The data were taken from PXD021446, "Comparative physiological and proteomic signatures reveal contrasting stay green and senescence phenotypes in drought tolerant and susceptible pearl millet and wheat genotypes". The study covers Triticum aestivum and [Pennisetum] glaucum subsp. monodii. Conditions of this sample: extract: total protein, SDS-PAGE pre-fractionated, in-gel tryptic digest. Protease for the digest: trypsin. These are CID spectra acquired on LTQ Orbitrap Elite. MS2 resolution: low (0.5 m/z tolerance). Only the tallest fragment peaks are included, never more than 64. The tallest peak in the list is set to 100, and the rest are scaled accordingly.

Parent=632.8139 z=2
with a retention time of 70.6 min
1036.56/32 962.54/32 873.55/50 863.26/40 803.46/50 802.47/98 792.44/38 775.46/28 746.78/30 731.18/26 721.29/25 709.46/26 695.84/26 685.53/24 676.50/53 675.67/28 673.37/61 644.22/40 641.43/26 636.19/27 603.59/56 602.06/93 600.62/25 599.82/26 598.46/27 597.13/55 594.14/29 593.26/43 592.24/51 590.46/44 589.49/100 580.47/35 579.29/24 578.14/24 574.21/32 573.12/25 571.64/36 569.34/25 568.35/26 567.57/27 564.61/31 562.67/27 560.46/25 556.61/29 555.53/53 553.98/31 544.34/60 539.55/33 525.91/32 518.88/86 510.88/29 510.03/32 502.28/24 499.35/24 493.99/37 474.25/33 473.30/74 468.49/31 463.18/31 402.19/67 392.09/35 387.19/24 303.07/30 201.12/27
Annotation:
y2 +QR 303.07
y3 +V 402.19
y4 +A 473.30
y5 +A 544.34
y6 +E 673.37
y7 +E 802.47
y8 +A 873.55
y9 +Y 1036.56
y9++ 518.88
b3 +DLY 392.09
b4 +A 463.18
b5 +E 592.24
b6 +E 721.29
b7 +A 792.44
b8 +A 863.26
b9 +V 962.54
a2 201.12
y7 13C 803.46
Best candidate: DLYAEEAAVQR
Estimated confidence: firm, 99%
Formula: C54H85N15O20 | Calculated mass: 1263.6095 Da | Precursor error: +2.9 ppm | Bond coverage: 8 of 10 | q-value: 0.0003 | Observed mass: 1263.613 Da